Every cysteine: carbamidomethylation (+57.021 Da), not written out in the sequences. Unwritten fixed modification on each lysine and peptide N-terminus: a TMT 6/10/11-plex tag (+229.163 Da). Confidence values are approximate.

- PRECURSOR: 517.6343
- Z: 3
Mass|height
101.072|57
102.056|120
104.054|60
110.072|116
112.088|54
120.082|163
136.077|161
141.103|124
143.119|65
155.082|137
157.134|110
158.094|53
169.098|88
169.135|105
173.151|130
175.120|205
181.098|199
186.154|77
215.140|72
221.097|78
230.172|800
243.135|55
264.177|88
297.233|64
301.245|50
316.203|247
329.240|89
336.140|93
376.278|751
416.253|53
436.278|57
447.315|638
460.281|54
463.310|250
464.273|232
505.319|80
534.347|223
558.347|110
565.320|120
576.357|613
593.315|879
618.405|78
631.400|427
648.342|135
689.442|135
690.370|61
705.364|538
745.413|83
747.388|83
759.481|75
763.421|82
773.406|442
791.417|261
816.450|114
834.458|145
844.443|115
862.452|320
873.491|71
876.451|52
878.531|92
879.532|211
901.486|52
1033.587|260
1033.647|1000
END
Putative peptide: SFEPTAIEAK
Confidence: 0.99
Chemical formula: C65[13C]8H117N13[15N]2O21
Calculated mass: 1549.8758 Da
Mass error: +3.4 ppm
Intensity explained: 48%
Protein match: Valine--tRNA ligase (valS, Q0K841)
Location: 11-20
Protein's organism: Cupriavidus necator
Residues the ladder does not order: S1-F2
Fragment ions: immonium E 102.056, immonium F 120.082, intact tag 230.172, y1 376.278, a2 436.278, y2 447.315, b2 464.273, y3-H2O 558.347, a3 565.320, y3 576.357, b3 593.315, y4 689.442, b4 690.370, a5 763.421, b5-H2O 773.406, b5 791.417, a6 834.458, b6-H2O 844.443, b6 862.452

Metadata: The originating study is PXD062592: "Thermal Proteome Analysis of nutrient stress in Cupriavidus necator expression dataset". organism=Cupriavidus necator H16. Experimental condition: strain: H16; material: cells. The proteins were cleaved with trypsin. The mass spectrometer used for acquisition was Q Exactive. The software merged each recognised isotope cluster into one peak at charge 1.